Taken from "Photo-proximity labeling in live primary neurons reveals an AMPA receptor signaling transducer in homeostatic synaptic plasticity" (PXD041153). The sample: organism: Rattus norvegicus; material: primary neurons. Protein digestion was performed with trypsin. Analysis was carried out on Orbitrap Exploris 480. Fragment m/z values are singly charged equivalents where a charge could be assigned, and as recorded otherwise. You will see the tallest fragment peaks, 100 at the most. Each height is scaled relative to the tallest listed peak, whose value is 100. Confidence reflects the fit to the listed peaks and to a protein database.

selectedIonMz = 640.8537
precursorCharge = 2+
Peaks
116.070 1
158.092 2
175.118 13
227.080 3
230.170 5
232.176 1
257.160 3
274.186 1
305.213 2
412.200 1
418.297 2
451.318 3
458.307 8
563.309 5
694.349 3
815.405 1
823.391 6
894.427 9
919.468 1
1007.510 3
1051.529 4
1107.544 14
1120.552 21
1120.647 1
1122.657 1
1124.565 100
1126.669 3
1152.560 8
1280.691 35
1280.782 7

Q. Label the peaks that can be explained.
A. 175.118: y1, 274.186: y2, 458.307: y4, 919.468: y8, 563.309: b3, 694.349: b4, 823.391: b5, 894.427: b6, 1007.510: b7, 158.092: y1-17, 257.160: y2-17, 815.405: y7-17, 1280.691: p, 305.213: intact tag

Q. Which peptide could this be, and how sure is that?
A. [TMTpro]-GSNMEAIVR - almost certain

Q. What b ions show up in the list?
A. b3, b4, b5, b6 and b7.

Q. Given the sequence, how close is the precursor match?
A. Calc. m/z 640.8512, error +3.9 ppm.